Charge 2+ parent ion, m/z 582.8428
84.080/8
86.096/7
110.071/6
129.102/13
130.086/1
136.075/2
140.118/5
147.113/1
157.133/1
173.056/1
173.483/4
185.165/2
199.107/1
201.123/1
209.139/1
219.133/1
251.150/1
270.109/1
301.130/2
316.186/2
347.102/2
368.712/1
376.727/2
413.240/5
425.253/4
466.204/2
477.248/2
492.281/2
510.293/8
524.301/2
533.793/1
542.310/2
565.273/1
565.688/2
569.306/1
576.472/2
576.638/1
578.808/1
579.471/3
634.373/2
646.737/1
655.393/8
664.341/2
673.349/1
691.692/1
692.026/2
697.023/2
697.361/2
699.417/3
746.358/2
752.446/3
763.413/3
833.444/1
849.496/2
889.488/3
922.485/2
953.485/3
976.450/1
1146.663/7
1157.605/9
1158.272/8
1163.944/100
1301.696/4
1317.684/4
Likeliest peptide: KLYHLPPPTV (firm)
Mods: none | Elemental formula: C57H89N13O13 | Bond coverage: 6 of 9 | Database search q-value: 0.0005 | Species: Homo sapiens | Order not fixed by the main ion series: K1-H4
Fragment assignments:
  84.080 imm(K-17)
  86.096 imm(L/I)
  110.071 imm(H)
  136.075 imm(Y)
  201.123 y2-18
  219.133 y2
  316.186 y3
  376.727 b6^2
  413.240 y4
  425.253 b7^2
  492.281 y5-18
  510.293 y5
  524.301 b9^2
  542.310 b4
  655.393 b5
  752.446 b6
  849.496 b7

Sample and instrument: Sampled organism(s): Homo sapiens. The sample: run type: fraction series; strain: SK-N-MC expressing HLA-A*02:01; material: cells; health: Ewing sarcoma; treatment: untreated; extract: HLA class I peptides (bb7.2 immunoprecipitation); fraction: 9. Digestion protocol: none (no protease). Acquisition was done on Orbitrap Fusion.